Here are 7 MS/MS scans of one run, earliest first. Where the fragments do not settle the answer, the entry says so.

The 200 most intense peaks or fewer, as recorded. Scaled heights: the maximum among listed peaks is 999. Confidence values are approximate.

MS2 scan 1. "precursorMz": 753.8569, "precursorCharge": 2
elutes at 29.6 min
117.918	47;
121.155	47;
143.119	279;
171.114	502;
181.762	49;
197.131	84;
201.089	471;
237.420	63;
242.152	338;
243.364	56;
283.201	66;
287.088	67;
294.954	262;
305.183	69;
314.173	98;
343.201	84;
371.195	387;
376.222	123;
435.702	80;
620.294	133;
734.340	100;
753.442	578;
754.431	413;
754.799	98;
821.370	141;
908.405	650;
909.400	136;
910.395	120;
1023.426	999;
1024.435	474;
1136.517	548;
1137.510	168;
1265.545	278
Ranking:
* GLAELDSSNEDAGTK (very high)
Bonds covered: 10 of 14
Stretches of unproven order: G1-L2, E10-D11, G13-K15
Matched peaks: a2 at 143.119, b2 at 171.114, AE internal at 201.089, b3 at 242.152, y3 at 305.183, LAE internal at 314.173, a4 at 343.201, b4 at 371.195, y4 at 376.222, y6 at 620.294, y7 at 734.340, y8 at 821.370, y9 at 908.405, y9 13C at 909.400, y10 at 1023.426, y10 13C at 1024.435, y11 at 1136.517, y11 13C at 1137.510, y12 at 1265.545

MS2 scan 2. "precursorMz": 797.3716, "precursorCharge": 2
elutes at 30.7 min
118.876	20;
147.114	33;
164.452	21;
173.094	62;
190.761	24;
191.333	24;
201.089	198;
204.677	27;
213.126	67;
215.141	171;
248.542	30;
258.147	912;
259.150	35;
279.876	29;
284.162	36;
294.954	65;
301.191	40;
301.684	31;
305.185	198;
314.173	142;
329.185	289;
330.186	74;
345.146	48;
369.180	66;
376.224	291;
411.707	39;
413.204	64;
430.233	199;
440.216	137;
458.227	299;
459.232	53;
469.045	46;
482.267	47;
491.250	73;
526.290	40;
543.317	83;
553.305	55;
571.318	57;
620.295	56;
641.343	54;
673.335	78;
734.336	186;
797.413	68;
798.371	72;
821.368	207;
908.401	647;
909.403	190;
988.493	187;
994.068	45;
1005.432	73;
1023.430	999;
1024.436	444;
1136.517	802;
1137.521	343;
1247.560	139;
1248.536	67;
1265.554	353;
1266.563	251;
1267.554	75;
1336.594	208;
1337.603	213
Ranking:
* SGLAELDSSNEDAGTK (very high)
Bonds covered: 12 of 15
Stretches of unproven order: S1-L3, G14-T15
Matched peaks: y1 at 147.114, AE-CO internal at 173.094, AE internal at 201.089, b3 at 258.147, b3 13C at 259.150, a4 at 301.191, y3 at 305.185, LAE internal at 314.173, b4 at 329.185, b4 13C at 330.186, DAGT internal at 345.146, y4 at 376.224, a5 at 430.233, b5-H2O at 440.216, b5 at 458.227, b5 13C at 459.232, y5 at 491.250, a6 at 543.317, b6-H2O at 553.305, b6 at 571.318, y6 at 620.295, y7 at 734.336, y8 at 821.368, y9 at 908.401, y9 13C at 909.403, y10-H2O at 1005.432, y10 at 1023.430, y10 13C at 1024.436, y11 at 1136.517, y11 13C at 1137.521, y12-H2O at 1247.560, y12-NH3 at 1248.536, y12 at 1265.554, y12 13C at 1266.563, y13 at 1336.594, y13 13C at 1337.603

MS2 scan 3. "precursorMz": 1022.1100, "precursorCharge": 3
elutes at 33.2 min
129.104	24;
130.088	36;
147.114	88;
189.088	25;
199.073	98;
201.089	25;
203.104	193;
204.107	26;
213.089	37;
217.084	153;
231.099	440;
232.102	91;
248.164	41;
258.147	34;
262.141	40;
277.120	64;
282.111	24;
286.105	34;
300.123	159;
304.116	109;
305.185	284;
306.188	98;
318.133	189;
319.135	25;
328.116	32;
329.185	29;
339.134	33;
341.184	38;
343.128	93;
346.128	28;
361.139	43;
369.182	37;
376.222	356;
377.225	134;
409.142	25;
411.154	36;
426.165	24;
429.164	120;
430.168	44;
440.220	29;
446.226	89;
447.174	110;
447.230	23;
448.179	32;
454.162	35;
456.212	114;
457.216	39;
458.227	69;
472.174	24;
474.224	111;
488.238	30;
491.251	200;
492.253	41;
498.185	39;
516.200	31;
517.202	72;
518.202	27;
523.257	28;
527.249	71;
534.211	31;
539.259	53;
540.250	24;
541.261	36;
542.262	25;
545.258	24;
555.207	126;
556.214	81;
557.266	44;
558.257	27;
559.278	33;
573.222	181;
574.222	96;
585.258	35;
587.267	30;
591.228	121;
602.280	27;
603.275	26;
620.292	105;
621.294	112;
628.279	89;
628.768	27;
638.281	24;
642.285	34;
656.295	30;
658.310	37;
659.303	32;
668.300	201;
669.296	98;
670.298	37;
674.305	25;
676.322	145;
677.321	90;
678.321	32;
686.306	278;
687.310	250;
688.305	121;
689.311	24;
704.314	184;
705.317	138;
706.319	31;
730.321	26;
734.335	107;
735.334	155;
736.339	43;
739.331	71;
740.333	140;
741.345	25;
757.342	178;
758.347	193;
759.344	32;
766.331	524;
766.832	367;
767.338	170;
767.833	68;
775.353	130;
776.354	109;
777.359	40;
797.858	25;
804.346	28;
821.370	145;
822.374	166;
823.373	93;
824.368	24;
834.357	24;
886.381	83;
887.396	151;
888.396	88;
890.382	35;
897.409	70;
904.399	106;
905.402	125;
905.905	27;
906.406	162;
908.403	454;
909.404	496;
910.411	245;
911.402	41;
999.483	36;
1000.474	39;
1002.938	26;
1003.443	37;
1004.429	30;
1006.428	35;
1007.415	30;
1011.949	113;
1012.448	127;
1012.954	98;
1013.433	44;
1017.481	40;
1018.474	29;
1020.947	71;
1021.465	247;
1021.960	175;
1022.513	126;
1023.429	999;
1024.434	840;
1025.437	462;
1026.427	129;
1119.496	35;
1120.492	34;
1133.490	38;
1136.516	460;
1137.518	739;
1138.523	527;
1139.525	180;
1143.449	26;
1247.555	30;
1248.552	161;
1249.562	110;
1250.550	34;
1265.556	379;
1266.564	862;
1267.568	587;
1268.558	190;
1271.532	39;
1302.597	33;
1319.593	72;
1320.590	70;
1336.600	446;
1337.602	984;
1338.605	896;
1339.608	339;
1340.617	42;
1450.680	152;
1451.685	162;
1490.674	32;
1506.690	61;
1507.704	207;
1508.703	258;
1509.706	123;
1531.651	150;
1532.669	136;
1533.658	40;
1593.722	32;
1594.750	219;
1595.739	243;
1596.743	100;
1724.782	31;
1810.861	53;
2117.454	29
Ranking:
* N[Deamidated]PVTMQESHTESESGLAELDSSNEDAGTK (low)
* NPVTMQ[Deamidated]ESHTESESGLAELDSSNEDAGTK (very low)
Matched peaks, assuming the first: y1-H2O at 129.104, y1-NH3 at 130.088, y1 at 147.114, b2 at 213.089, y2 at 248.164, SGL internal at 258.147, SES-H2O internal at 286.105, TES-H2O internal at 300.123, SES internal at 304.116, y3 at 305.185, y3 13C at 306.188, TES internal at 318.133, TES internal 13C at 319.135, ESE-H2O internal at 328.116, SGLA internal at 329.185, ESE internal at 346.128, SESG internal at 361.139, y4 at 376.222, y4 13C at 377.225, TESE internal at 447.174, TESE internal 13C at 448.179, y5-NH3 at 474.224, y5 at 491.251, y5 13C at 492.253, y6-H2O at 602.280, y6 at 620.292, b11++ at 628.279, y7 at 734.335, y8-NH3 at 804.346, y8 at 821.370, y18++ at 905.402, y18++ 13C at 905.905, y9 at 908.403, y9 13C at 909.404, y9 13C2 at 910.411, y20-NH3++ at 1011.949, y20-NH3++ 13C at 1012.448, y20-NH3++ 13C2 at 1012.954, y11-NH3 at 1119.496, y11-NH3 13C at 1120.492, y11 at 1136.516, y12-H2O at 1247.555, y12 at 1265.556, y13 at 1336.600, y15 at 1506.690, prec++ at 1532.669, y16 at 1593.722

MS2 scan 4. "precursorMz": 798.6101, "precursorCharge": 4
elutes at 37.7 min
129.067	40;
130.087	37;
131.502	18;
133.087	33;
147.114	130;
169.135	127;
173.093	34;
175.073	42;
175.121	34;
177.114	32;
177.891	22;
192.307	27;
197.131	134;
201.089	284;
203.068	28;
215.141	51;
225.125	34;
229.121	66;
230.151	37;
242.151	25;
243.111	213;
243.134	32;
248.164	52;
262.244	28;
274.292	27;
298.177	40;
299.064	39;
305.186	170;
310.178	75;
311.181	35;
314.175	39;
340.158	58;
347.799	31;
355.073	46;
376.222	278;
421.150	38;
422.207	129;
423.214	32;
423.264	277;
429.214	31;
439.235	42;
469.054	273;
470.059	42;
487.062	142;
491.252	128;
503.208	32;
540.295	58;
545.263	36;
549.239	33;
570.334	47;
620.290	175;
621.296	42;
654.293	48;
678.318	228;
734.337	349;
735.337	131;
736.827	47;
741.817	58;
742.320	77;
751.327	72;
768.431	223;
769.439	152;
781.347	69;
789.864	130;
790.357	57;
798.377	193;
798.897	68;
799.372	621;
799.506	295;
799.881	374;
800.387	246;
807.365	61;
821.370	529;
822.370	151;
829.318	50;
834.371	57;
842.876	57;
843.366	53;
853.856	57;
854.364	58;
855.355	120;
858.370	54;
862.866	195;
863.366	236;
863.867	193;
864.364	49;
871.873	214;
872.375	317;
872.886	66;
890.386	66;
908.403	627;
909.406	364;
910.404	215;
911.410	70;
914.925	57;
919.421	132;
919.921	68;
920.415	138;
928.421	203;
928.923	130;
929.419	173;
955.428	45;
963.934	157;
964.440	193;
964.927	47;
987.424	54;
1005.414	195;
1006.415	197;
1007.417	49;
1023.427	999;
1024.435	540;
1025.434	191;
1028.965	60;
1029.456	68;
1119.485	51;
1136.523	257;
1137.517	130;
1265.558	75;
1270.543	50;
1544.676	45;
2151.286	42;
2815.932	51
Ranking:
* AGNPVTMQESHTESESGLAELDSSNEDAGTK (very high)
Bonds covered: 19 of 30
Stretches of unproven order: A1-G2, T6-E9, S10-S16, L18-A19
Matched peaks: b2 at 129.067, y1-NH3 at 130.087, y1 at 147.114, PV-CO internal at 169.135, AE-CO internal at 173.093, SS internal at 175.073, PV internal at 197.131, AE internal at 201.089, DS internal at 203.068, EL-CO internal at 215.141, EL-H2O internal at 225.125, LD internal at 229.121, y2-H2O at 230.151, GLA internal at 242.151, b3 at 243.111, EL internal at 243.134, y2 at 248.164, PVT internal at 298.177, y3 at 305.186, LAE internal at 314.175, b4 at 340.158, y4 at 376.222, b5-NH3 at 422.207, b5-NH3 13C at 423.214, b5 at 439.235, y5 at 491.252, y10-H2O++ at 503.208, y6 at 620.290, y6 13C at 621.296, b7-NH3 at 654.293, y7 at 734.337, y7 13C at 735.337, y8 at 821.370, y8 13C at 822.370, b16-H2O++ at 834.371, b16++ at 843.366, b17-H2O++ at 862.866, b17-NH3++ at 863.366, b17-NH3++ 13C at 863.867, b17-NH3++ 13C2 at 864.364, b17++ at 871.873, b17++ 13C at 872.375, y9-H2O at 890.386, y9 at 908.403, y9 13C at 909.406, y9 13C2 at 910.404, y9 13C3 at 911.410, b18-H2O++ at 919.421, b18-H2O++ 13C at 919.921, b18-H2O++ 13C2 at 920.415, b9 at 928.421, b9 13C at 929.419, b19-NH3++ at 955.428, b19++ at 963.934, b19++ 13C at 964.440, y10-H2O at 1005.414, y10-NH3 at 1006.415, y10-NH3 13C at 1007.417, y10 at 1023.427, y10 13C at 1024.435, y10 13C2 at 1025.434, y11-NH3 at 1119.485, y11 at 1136.523, y11 13C at 1137.517, y12 at 1265.558

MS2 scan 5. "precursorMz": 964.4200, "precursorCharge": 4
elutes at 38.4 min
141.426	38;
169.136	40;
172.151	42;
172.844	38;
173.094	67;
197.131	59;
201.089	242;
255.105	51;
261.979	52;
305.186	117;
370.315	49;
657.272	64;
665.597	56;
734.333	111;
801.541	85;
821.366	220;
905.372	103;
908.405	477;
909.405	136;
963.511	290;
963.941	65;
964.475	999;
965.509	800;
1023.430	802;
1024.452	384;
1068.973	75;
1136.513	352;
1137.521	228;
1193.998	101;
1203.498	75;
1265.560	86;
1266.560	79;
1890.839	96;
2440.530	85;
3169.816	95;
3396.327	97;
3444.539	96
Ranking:
* ATSSNSDAGNPVTMQ[Deamidated]ESHTESESGLAELDSSNEDAGTK (low)
* ATSSNSDAGNPVTMQESHTESESGLAELDSSNEDAGTK at M+1 (very low)
Matched peaks, assuming the first: PV-CO internal at 169.136, b2 at 173.094, PV internal at 197.131, AE internal at 201.089, y3 at 305.186, y7 at 734.333, y8 at 821.366, b10 at 905.372, y9 at 908.405, y9 13C at 909.405, y10 at 1023.430, y11 at 1136.513, y11 13C at 1137.521, b24++ at 1203.498, y12 at 1265.560, y12 13C at 1266.560

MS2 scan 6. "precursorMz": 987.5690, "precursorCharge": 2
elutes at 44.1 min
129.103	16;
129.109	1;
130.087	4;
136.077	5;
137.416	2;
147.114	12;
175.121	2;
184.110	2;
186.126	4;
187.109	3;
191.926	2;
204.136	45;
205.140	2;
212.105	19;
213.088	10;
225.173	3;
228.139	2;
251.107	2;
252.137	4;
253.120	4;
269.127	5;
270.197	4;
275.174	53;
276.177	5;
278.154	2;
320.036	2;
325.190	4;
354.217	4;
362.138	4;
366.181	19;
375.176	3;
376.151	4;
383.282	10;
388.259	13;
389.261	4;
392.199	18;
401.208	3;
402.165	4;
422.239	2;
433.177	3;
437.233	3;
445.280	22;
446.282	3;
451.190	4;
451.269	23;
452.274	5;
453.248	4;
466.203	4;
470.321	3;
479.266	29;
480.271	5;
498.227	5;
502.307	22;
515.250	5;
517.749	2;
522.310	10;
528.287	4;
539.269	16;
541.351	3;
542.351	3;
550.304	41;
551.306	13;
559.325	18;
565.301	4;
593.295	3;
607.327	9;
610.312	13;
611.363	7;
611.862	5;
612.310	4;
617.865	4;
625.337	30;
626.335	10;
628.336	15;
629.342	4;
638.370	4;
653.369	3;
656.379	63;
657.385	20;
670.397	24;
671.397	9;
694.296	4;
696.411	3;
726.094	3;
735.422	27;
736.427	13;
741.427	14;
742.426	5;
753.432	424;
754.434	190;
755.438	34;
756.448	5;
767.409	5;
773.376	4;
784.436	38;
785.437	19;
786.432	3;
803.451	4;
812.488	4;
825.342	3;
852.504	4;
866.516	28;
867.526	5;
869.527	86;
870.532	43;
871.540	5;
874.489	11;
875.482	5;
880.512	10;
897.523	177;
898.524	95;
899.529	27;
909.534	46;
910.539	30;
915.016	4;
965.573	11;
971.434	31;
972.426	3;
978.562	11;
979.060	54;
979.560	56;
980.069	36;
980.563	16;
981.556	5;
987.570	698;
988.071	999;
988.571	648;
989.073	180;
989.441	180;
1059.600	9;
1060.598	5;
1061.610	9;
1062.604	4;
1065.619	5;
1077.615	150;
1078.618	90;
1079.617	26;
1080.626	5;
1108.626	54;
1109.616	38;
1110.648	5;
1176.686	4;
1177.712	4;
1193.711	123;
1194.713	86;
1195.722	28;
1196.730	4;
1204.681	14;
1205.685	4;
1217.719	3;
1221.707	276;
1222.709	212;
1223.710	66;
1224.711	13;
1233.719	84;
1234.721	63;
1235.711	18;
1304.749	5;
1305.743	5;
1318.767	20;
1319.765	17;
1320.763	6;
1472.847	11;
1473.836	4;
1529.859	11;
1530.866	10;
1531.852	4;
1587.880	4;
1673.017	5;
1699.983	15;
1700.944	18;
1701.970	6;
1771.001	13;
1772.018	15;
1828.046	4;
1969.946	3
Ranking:
* RILSAENIPNLPPGGGLAGK (very high)
Bonds covered: 16 of 19
Stretches of unproven order: R1-I2, S4-A5, P9-N10
Matched peaks: y1-H2O at 129.103, y1-NH3 at 130.087, y1 at 147.114, PN-CO internal at 184.110, y2-H2O at 186.126, y2-NH3 at 187.109, y2 at 204.136, y2 13C at 205.140, PN internal at 212.105, NI internal at 228.139, PPG internal at 252.137, PGGG internal at 269.127, b2 at 270.197, y3 at 275.174, y3 13C at 276.177, NIP internal at 325.190, PPGGG internal at 366.181, b3 at 383.282, y4 at 388.259, y4 13C at 389.261, LSAE internal at 401.208, SAEN internal at 402.165, y5 at 445.280, y5 13C at 446.282, PGGGLA internal at 453.248, PPGGGL internal at 479.266, PPGGGL internal 13C at 480.271, y6 at 502.307, b5 at 541.351, y7 at 559.325, b11++ at 611.363, b11++ 13C at 611.862, b6-NH3 at 653.369, y8 at 656.379, y8 13C at 657.385, b6 at 670.397, b6 13C at 671.397, y9 at 753.432, y9 13C at 754.434, y9 13C2 at 755.438, a7 at 756.448, b7-NH3 at 767.409, b7 at 784.436, b7 13C at 785.437, y10 at 866.516, y10 13C at 867.526, a8 at 869.527, a8 13C at 870.532, a8 13C2 at 871.540, b8 at 897.523, b8 13C at 898.524, b8 13C2 at 899.529, prec-H2O++ at 978.562, prec-NH3++ at 979.060, prec-NH3++ 13C at 979.560, prec-NH3++ 13C2 at 980.069, prec-NH3++ 13C3 at 980.563, prec++ at 987.570, prec++ 13C at 988.071, prec++ 13C2 at 988.571, prec++ 13C3 at 989.073, y12 at 1077.615, y12 13C at 1078.618, y12 13C2 at 1079.617, a10 at 1080.626, b10 at 1108.626, a11 at 1193.711, a11 13C at 1194.713, a11 13C2 at 1195.722, a11 13C3 at 1196.730, b11-NH3 at 1204.681, b11-NH3 13C at 1205.685, b11 at 1221.707, b11 13C at 1222.709, b11 13C2 at 1223.710, b11 13C3 at 1224.711, y14 at 1304.749, y14 13C at 1305.743, b12 at 1318.767, b12 13C at 1319.765, b12 13C2 at 1320.763, b14 at 1472.847, b15 at 1529.859, b15 13C at 1530.866, b17 at 1699.983, b18 at 1771.001, b18 13C at 1772.018

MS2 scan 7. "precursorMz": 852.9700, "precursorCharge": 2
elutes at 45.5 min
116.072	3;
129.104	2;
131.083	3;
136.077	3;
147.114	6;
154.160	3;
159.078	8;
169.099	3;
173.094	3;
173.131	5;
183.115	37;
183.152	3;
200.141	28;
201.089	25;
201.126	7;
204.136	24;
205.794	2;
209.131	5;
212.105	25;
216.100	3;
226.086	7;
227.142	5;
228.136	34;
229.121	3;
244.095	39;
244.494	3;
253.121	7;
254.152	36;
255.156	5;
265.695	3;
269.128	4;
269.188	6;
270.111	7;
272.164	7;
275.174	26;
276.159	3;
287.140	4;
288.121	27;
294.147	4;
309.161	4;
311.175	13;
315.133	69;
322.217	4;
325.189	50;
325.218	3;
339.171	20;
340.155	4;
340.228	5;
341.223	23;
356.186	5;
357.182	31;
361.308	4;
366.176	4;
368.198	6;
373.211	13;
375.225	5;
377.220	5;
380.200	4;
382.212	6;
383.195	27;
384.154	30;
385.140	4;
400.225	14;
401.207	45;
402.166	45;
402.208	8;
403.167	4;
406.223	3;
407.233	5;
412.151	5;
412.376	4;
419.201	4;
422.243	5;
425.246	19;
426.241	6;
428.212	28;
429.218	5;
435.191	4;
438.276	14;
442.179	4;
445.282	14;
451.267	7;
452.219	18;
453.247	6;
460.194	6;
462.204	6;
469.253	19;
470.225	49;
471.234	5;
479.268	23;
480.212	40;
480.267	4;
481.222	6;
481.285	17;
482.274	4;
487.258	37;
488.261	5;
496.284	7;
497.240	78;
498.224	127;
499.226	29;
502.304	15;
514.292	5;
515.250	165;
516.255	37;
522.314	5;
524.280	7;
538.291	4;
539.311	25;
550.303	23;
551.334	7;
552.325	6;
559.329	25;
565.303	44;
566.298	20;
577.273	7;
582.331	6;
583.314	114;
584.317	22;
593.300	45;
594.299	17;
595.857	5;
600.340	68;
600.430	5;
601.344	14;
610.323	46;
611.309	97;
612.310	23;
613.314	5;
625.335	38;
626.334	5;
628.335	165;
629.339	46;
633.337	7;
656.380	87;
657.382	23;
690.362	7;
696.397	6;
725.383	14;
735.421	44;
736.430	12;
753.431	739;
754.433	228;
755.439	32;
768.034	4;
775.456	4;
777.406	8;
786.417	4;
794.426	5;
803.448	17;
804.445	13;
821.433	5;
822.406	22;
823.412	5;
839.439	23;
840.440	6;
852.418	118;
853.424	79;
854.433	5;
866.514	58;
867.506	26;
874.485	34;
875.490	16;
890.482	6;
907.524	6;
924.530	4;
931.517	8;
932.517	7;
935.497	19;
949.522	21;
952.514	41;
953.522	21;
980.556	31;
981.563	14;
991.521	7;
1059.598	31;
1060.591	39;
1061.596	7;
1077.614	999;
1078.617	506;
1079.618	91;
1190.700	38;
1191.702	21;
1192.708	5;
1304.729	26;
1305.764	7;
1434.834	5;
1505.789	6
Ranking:
* LSAENIPNLPPGGGLAGK (very high)
Bonds covered: 15 of 17
Stretches of unproven order: L1-S2, G14-L15
Matched peaks: y1-H2O at 129.104, SA-CO internal at 131.083, y1 at 147.114, SA internal at 159.078, AE-CO internal at 173.094, a2 at 173.131, b2-H2O at 183.115, NI-CO internal at 200.141, AE internal at 201.089, b2 at 201.126, y2 at 204.136, PN internal at 212.105, EN-CO internal at 216.100, EN-H2O internal at 226.086, NI internal at 228.136, EN internal at 244.095, b3-H2O at 254.152, b3-H2O 13C at 255.156, PGGG internal at 269.128, SAE-H2O internal at 270.111, b3 at 272.164, y3 at 275.174, SAE internal at 288.121, PPGG internal at 309.161, AEN internal at 315.133, NIP internal at 325.189, ENI-H2O internal at 339.171, ENI internal at 357.182, a4 at 373.211, y9++ at 377.220, PGGGL internal at 382.212, b4-H2O at 383.195, b4 at 401.207, SAEN internal at 402.166, b4 13C at 402.208, SAEN internal 13C at 403.167, PNLP internal at 422.243, y10-NH3++ at 425.246, IPNL internal at 438.276, y5 at 445.282, PGGGLA internal at 453.247, PPGGGL internal at 479.268, PPGGGL internal 13C at 480.267, y11-NH3++ at 482.274, a5 at 487.258, a5 13C at 488.261, b5-H2O at 497.240, b5-NH3 at 498.224, b5-NH3 13C at 499.226, y6 at 502.304, b5 at 515.250, b5 13C at 516.255, y12++ at 539.311, y7 at 559.329, y13++ at 595.857, a6 at 600.340, a6 13C at 601.344, b6-H2O at 610.323, b6-NH3 at 611.309, b6-NH3 13C at 612.310, b6-NH3 13C2 at 613.314, b6 at 628.335, b6 13C at 629.339, y8 at 656.380, y8 13C at 657.382, b7 at 725.383, y9 at 753.431, y9 13C at 754.433, y9 13C2 at 755.439, b8-NH3 at 822.406, b8-NH3 13C at 823.412, b8 at 839.439, b8 13C at 840.440, y10 at 866.514, b9-NH3 at 935.497, b9 at 952.514, b9 13C at 953.522, y11 at 980.556, y11 13C at 981.563, y12-NH3 at 1060.591, y12-NH3 13C at 1061.596, y12 at 1077.614, y12 13C at 1078.617, y12 13C2 at 1079.618, y13 at 1190.700, y13 13C at 1191.702, y13 13C2 at 1192.708, y14 at 1304.729

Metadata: Species sampled: Homo sapiens. Fragmented using HCD.